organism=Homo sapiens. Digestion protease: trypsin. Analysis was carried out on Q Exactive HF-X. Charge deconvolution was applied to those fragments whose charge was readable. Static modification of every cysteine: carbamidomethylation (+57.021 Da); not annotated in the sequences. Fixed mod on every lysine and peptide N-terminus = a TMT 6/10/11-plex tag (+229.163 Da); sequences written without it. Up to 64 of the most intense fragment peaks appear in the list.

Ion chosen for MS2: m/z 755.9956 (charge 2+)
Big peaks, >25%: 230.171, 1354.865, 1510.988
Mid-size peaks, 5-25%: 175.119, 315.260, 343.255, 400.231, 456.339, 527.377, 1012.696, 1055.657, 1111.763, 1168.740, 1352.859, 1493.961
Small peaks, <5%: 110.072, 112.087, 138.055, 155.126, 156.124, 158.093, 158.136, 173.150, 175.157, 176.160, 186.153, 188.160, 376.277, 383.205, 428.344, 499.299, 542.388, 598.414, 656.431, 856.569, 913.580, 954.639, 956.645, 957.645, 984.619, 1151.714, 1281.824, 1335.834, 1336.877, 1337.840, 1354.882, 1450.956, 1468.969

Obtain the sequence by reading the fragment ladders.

Precursor m/z = 755.9956, charge = 2+, neutral mass = 1509.977 Da.

y fragments, read from the C-terminus, starting with one water and one proton (19.018):
y1 175.119: +156.101 = R
y3 400.231: +225.112 = a gap consistent with P + Q
y4 499.299: +99.068 = V
y6 913.580: +414.281 = a gap consistent with G + K(+229.16)
y7 984.619: +71.039 = A
y8 1055.657: +71.038 = A
y9 1168.740: +113.083 = L/I
Delta mass, final y ion to intact peptide (MH+): 342.24 = L/I with the terminal +229.16

Here is the b series, read from the N-terminus and starting from a proton (1.007):
b1 343.255: +342.248 = L/I with the terminal +229.16
b2 456.339: +113.084 = L/I
b3 527.377: +71.038 = A
b4 598.414: +71.037 = A
b6 1012.696: +414.282 = a gap consistent with G + K(+229.16)
b7 1111.763: +99.067 = V
b9 1336.877: +225.114 = a gap consistent with P + Q
End of the b ladder to MH+ - H2O: 156.10 = R

Partial sequence: LLAA<gap 414.282>V<gap 225.114>R. L is written for L/I.

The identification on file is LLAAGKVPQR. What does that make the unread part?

- GK(+229.16): calculated 414.279, observed 414.282
- PQ: calculated 225.111, observed 225.114
Calculated mass 1509.976 Da; observed 1509.977 Da.

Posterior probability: 99%
Interpreted peaks: 175.119 is y1, 400.231 is y3, 499.299 is y4, 913.580 is y6, 984.619 is y7, 1055.657 is y8, 1168.740 is y9, 343.255 is b1, 456.339 is b2, 527.377 is b3, 598.414 is b4, 1012.696 is b6, 1111.763 is b7, 1336.877 is b9, 158.093 is y1-NH3, 383.205 is y3-NH3, 1151.714 is y9-NH3, 315.260 is a1, 428.344 is a2, 1510.988 is p, 112.087 is R-NH3 immonium, 230.171 is tag ion